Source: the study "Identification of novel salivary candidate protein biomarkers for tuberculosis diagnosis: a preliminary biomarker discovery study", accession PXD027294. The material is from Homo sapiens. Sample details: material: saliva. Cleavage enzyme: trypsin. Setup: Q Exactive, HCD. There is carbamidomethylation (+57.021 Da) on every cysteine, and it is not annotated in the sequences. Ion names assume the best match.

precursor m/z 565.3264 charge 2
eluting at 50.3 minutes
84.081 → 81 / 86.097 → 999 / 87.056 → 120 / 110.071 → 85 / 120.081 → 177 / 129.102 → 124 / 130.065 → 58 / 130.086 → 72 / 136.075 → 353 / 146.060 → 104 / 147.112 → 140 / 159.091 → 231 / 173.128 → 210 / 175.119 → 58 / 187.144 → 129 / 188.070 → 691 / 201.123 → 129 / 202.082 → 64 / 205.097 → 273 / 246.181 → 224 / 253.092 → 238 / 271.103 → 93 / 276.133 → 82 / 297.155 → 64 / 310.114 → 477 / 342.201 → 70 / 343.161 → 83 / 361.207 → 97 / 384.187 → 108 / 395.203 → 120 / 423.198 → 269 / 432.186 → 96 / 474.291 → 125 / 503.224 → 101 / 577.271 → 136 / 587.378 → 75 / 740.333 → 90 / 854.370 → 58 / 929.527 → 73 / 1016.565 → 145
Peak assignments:
y1: 147.11
y2: 246.18
y3: 361.21
y4: 474.29
y5: 587.38
y8: 929.53
y9: 1016.57
b2: 201.12
y1-H2O: 129.10
y1-NH3: 130.09
b3-H2O: 297.16
a2: 173.13
internal S[+27.9949]LI: 342.20
internal NS[+27.9949]L: 343.16
K-NH3 immonium: 84.08
L/I immonium: 86.10
N immonium: 87.06
Likeliest peptide: ISNS[+27.9949]LILDVK
Posterior probability: 0.65
Other possibilities: something else (0.35)
Measured neutral mass: 1128.638 Da